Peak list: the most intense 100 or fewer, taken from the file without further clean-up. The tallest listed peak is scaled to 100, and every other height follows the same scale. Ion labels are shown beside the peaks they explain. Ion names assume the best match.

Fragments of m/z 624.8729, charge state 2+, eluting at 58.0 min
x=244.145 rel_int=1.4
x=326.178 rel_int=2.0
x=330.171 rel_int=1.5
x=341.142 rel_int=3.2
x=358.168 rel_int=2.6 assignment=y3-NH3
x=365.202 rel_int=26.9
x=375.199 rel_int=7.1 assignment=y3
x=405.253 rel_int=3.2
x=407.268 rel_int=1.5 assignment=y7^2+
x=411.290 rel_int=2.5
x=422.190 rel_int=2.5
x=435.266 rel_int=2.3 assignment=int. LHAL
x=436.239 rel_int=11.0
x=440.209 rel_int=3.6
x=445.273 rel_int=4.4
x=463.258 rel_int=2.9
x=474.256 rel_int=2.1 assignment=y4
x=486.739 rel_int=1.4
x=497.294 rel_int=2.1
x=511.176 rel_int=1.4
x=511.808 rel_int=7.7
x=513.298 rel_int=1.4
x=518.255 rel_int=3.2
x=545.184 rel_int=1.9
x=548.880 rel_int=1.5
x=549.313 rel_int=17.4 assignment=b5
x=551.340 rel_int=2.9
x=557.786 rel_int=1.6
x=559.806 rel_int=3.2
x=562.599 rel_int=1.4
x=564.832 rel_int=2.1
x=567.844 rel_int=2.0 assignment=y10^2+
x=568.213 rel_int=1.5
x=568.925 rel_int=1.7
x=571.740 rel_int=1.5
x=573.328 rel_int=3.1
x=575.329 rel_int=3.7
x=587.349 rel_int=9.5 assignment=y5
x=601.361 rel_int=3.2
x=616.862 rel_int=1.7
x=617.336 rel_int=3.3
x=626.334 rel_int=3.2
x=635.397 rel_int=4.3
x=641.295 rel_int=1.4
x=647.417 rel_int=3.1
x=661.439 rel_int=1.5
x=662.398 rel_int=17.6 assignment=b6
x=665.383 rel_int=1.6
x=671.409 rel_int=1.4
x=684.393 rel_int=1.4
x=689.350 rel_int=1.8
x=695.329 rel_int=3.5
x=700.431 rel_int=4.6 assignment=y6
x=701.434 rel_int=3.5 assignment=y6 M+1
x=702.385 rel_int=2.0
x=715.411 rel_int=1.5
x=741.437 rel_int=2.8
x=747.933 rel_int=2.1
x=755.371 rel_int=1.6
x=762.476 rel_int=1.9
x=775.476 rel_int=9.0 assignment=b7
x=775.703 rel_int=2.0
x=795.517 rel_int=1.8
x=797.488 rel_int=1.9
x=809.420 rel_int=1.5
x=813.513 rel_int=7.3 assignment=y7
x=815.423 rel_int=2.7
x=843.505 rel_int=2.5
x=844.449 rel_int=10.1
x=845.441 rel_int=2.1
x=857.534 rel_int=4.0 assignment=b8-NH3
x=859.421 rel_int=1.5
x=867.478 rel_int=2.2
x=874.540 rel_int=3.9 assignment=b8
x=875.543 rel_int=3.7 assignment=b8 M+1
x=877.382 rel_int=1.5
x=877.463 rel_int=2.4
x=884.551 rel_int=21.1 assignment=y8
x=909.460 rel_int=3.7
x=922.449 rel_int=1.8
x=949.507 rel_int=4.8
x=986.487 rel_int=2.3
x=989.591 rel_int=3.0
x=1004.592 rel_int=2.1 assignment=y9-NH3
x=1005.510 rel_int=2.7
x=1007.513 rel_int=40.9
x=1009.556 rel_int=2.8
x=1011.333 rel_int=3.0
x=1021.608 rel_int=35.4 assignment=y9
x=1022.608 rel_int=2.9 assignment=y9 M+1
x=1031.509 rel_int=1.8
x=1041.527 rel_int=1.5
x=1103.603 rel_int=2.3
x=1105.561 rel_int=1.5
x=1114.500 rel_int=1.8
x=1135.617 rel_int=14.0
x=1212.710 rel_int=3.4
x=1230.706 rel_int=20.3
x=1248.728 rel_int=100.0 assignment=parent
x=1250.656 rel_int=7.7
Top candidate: NLHALILVNNK [0.99]
Modified residues: none | Elemental formula: C56H97N17O15 | Precursor error: -3.0 ppm | Matched intensity: 46% | Bond coverage: 8 of 10 | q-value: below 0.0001 | Taxon: Homo sapiens | Measured neutral mass: 1247.731 Da

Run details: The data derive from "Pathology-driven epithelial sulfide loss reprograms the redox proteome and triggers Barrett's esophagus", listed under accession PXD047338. The sample was obtained from Homo sapiens. Sample details: material: esophageal biopsy. Peptides were produced with trypsin as the protease. The data come from timsTOF Pro 2.